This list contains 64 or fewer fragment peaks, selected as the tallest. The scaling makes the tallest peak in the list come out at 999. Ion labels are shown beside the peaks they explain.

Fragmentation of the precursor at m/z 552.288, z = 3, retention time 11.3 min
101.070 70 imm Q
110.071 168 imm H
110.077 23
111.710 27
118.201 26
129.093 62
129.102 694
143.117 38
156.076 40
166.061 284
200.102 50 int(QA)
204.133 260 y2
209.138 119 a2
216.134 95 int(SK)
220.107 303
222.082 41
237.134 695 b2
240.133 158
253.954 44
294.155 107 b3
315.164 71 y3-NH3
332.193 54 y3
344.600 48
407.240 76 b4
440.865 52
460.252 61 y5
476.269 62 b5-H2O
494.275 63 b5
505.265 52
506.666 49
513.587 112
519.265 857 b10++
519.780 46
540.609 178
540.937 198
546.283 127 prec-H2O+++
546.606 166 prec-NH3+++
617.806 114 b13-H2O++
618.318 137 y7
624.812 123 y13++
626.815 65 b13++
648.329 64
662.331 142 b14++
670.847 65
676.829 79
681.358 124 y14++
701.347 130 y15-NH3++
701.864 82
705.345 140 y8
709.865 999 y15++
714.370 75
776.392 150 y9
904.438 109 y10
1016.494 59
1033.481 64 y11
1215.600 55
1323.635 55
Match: VHGLSKEQASASGAQKG [0.99]
Monoisotopic mass: 1653.8434 Da; Matched intensity: 64%; Source protein: Semenogelin-2 (SEMG2, Q02383); Organism: Homo sapiens; Termini: one end was not made by the enzyme; Order not shown by the fragments: V1-H2, A11-S12, K16-G17

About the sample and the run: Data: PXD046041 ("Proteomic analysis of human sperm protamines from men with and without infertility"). The sample was prepared from Homo sapiens. Hypotonic sperm lysis, reduction/alkylation, HCl acid extraction and TCA precipitation of protamines; SDS-PAGE protamine 1/2 bands digested with trypsin, chymotrypsin or elastase; nanoLC C18 30 min gradient, Orbitrap Fusion Lumos data-dependent MS/MS. Conditions of this sample: material: sperm; extract: acid-extracted protamines, gel bands of protamine 1 and 2. Protease for the digest: chymotrypsin. Recorded on Orbitrap Fusion Lumos.